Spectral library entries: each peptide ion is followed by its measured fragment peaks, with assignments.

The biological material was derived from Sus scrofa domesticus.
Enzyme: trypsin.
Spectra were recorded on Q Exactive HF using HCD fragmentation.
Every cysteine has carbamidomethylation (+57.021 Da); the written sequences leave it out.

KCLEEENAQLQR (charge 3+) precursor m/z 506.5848
110.0715 13
129.0661 7
129.1025 41
130.0500 17
136.0760 7
143.1179 10
149.0237 11
155.1177 7
158.0925 17 y1-NH3+
167.0562 18
168.0561 8
175.1190 66 y1+
186.0880 6 NA internal
197.1284 9
200.1036 12 AQ internal
213.0871 7
213.1235 13
226.0824 12
241.0819 21 EE-H2O internal
246.1260 12 CL-CO internal
252.0979 10
259.0913 6 EE internal
263.6596 9
268.1406 8
272.1058 7 b2-NH3+
274.1216 15 CL internal
284.6630 9
285.1657 9 y2-H2O+
286.1507 26 y2-NH3+
289.1318 10 b2+
293.1973 11
297.1186 7
301.0608 6
303.1776 51 y2+
385.1909 7 b3-NH3+
399.2346 7 y3-NH3+
402.2168 25 b3+
403.1642 11 CLE internal
408.1510 6
416.2617 100 y3+
418.9959 36
419.9955 69
420.9933 54
474.1634 8
513.2500 8 b4-H2O+
526.3094 11 y4-H2O+
527.2943 36 y4-NH3+
531.2570 16 b4+
544.3207 76 y4+
568.3204 34
598.3333 7 y5-NH3+
615.2727 6
615.3579 45 y5+
642.2940 12 b5-H2O+
660.3013 23 b5+
661.2929 7
695.3488 8
712.3740 10 y6-NH3+
729.3958 20 y6+
771.3301 7 b6-H2O+
789.3513 28 b6+
886.3513 6
903.3881 20 b7+
974.4182 9 b8+
Assignment confidence: 99%

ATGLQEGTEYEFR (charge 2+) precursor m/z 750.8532
114.4965 5
120.0811 16 imm F
127.0870 4
131.1182 5
136.0760 9 imm Y
143.1182 30 GL-CO internal
145.0972 16 a2+
155.0816 16 b2-H2O+
158.0928 5 y1-NH3+
159.0765 6 TG internal
167.0817 4
171.1131 15 GL internal
173.0923 20 b2+
173.1286 12
175.1191 25 y1+
212.1033 91 b3-H2O+
225.1232 4
230.1137 31 b3+
233.1649 12
236.1392 4
240.0985 5 QE-H2O internal
241.0814 8
242.1501 13 LQ internal
258.1089 17 QE internal
272.1611 9 TGL internal
297.1920 8
298.1771 4
299.1729 10 GLQ internal
305.1622 5 y2-NH3+
315.2031 45 a4+
322.1875 41 y2+
325.1874 4 b4-H2O+
341.1463 6
343.1979 18 b4+
371.1924 5 LQE internal
381.1407 8
389.2166 5
399.1512 5
400.2190 5 TGLQ internal
451.2321 13 y3+
453.2448 5 b5-H2O+
454.2330 5 b5-NH3+
471.2539 5 b5+
510.1856 4
561.7490 6
570.7526 23 y9-H2O++
590.2862 4
594.2918 4
610.7881 5
614.2936 34 y4+
743.3359 20 y5+
844.3825 17 y6+
865.4248 4
867.3879 6
868.4007 7
883.3929 6 y7-H2O+
901.4055 100 y7+
1012.4379 19 y8-H2O+
1030.4486 90 y8+
1123.4794 6
1140.5049 10 y9-H2O+
1141.4818 34 y9-NH3+
1158.5072 61 y9+
1328.6107 13 y11+
Assignment confidence: 99%

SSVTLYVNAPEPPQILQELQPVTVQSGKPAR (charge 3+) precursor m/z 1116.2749
256.1296 7 b3-H2O+
270.1443 5
323.1717 10 PPQ internal
339.1676 5
343.2093 18 y3+
353.1811 5 LQE-H2O internal
357.1772 19 b4-H2O+
371.1930 5 LQE internal
375.1878 10 b4+
377.1838 6 YVN internal
378.2029 6 TLY internal
383.2318 5
408.2654 5
436.2567 13 PPQI internal
448.2215 5 YVNA internal
452.2496 13
470.2623 15 b5-H2O+
488.2719 9 b5+
546.2947 4
549.3415 9 PPQIL internal
570.3335 7 y11++
615.3221 7
615.3535 7 y6+
633.3259 13 b6-H2O+
634.3398 5
645.3512 4
651.3355 8 b6+
662.3526 9 PEPPQI internal
677.4056 7
732.3918 6 b7-H2O+
733.4054 4
743.4166 15 y7+
775.4341 4
806.4407 10
842.4918 7 y8+
847.4344 5 b8-NH3+
917.4730 5 b9-H2O+
919.5328 7
935.4891 14 b9+
943.5300 16 y9+
1032.5464 4 b10+
1047.5862 14
1085.1146 10 y20-NH3++
1093.6212 100 y20++
1139.6547 84 y11+
1145.6238 5
1189.1755 5
1206.6729 33 y22++
1208.6423 5
1242.1952 11 y23++
1250.6907 5 y12-NH3+
1267.7152 22 y12+
1273.6777 9
1299.2107 9 y24++
1348.7397 5 y25++
1380.7932 15 y13+
1430.2655 4 y26++
1430.7808 10
1509.8539 12 y14+
1637.9032 15 y15+
1750.9882 17 y16+
1865.0817 7
2089.1868 6 y19+
2186.2434 5 y20+
Assignment confidence: 99%

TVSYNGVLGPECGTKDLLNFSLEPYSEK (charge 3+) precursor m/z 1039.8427
223.1077 13 SY-CO internal
233.1283 4 PY-CO internal
251.1029 6 SY internal
258.1449 4 y2-H2O+
261.1233 4 PY internal
270.1451 10 b3-H2O+
271.1403 9 NGV internal
278.1135 4 YN internal
288.1554 11 b3+
335.1344 4 YNG internal
348.1560 4 PYS internal
363.1872 19 y3+
365.1460 4 SYN internal
389.1813 6
404.1570 5
422.1667 8 SYNG internal
433.2082 4 b4-H2O+
459.1863 5
476.2143 6
477.1969 7 EPYS internal
486.1984 4
493.2419 6
503.2243 7
504.2141 5
521.2327 4
526.2524 5 y4+
586.2633 5
587.2498 6
604.2715 7 b6-H2O+
605.2813 10
623.3036 100 y5+
676.3295 4
686.3195 4
703.3395 4 b7-H2O+
704.3339 4
729.3242 4
730.3181 5
734.3347 9 y6-H2O+
752.3463 16 y6+
865.4302 10 y7+
952.4628 25 y8+
958.4307 8
1001.4926 5 b19-NH3++
1071.5093 8
1099.5311 14 y9+
1114.0320 12 y19++
1134.0382 5 y20-NH3++
1142.5444 31 y20++
1184.6002 4
1185.5747 4
1190.5830 5 y21-NH3++
1199.0892 25 y21++
1213.5740 20 y10+
1248.6228 4 y22++
1277.1406 10 y23++
1326.6562 13 y11+
1334.1566 8 y24++
1439.7415 7 y12+
1459.2148 7
1554.7778 8 y13+
1605.7683 4
1661.7872 8
1683.8683 4
1774.8658 5
Assignment confidence: 99%

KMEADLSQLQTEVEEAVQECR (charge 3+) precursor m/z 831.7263
175.1194 19 y1+
183.1134 6 LS-H2O internal
201.1237 13 LS internal
212.1035 11 QT-H2O internal
213.0867 10 TE-H2O internal
216.0980 10 SQ internal
229.1183 16 DL internal
230.1158 6 QT internal
231.0978 20 TE internal
241.0816 6 EE-H2O internal
242.1505 15 QL internal
259.0922 11 EE internal
272.1767 11
318.1234 8 y2-NH3+
325.1892 8
330.1299 8 EEA internal
335.1500 41 y2+
358.1621 7 EVE internal
429.2004 7 EADL internal
443.2093 7 b8-H2O++
447.1573 6 MEAD internal
460.2212 9 b4+
464.1928 35 y3+
508.7603 7 b9++
557.2393 6 b5-H2O+
574.2357 8 y4-H2O+
575.2437 28
592.2513 81 y4+
614.3058 13 b11-H2O++
614.8040 14 b11-NH3++
623.3154 9 b11++
670.3233 9 b6-H2O+
678.8284 8 b12-H2O++
679.3236 9 b12-NH3++
688.3344 37 b6+
691.3199 68 y5+
757.3556 12 b7-H2O+
762.3572 69 y6+
775.3663 18 b7+
793.3893 6
828.3868 7
873.3865 10 y7-H2O+
874.3767 6 y7-NH3+
885.4175 8 b8-H2O+
886.4073 11 b8-NH3+
891.3996 69 y7+
903.4261 57 b8+
910.4694 7
927.4527 7
988.5125 6 a9+
999.4890 8 b9-NH3+
1002.4326 13 y8-H2O+
1016.5101 40 b9+
1020.4438 100 y8+
1119.5128 63 y9+
1144.5682 20 b10+
1230.5540 10 y10-H2O+
1245.6284 6
1248.5581 27 y10+
1276.6512 7
1349.6014 40 y11+
1374.6616 16 b12+
1473.7510 7
1477.6359 6
Assignment confidence: 99%

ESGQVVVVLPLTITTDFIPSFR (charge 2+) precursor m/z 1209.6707
167.5242 2
167.5389 4
167.6503 3
186.0874 5 GQ internal
199.1440 3 VV internal
229.1188 3
273.1192 10 SGQ internal
285.1563 3 GQV internal
298.2137 3 VVV internal
328.1870 2
356.1588 2
366.1418 2
372.1877 7 SGQV internal
384.1522 9 b4-H2O+
402.1630 9 b4+
427.2580 3
455.2275 4
456.2083 5
471.2563 7
473.2370 3 a5+
483.2228 12 b5-H2O+
484.2190 4
489.2517 4
501.2303 12 b5+
506.2725 21 y4+
517.2614 5
555.2770 6
570.3271 6
582.2864 10 b6-H2O+
588.3317 2
600.2993 17 b6+
614.3143 2
619.3529 3 y5+
654.3497 4
669.3923 3
671.3715 2 a7+
681.3589 5 b7-H2O+
682.3517 4
699.3672 14 b7+
713.3819 5
766.4241 18 y6+
780.4268 2 b8-H2O+
798.4333 8 b8+
812.4544 7
881.4548 3 y7+
911.5231 4 b9+
912.5148 3
982.5106 3
1083.5483 5 y9+
1084.5475 6 y9+ isotope
1196.6322 3 y10+
1297.6835 5 y11+
1314.1938 2
1410.7511 2 y12+
1463.8018 3
1489.7960 3 y13-H2O+
1507.8170 100 y13+
1543.7487 5
1620.9070 32 y14+
1719.9690 25 y15+
1819.0403 19 y16+
1918.1045 13 y17+
1920.0823 6
2018.1672 3
Assignment confidence: 99%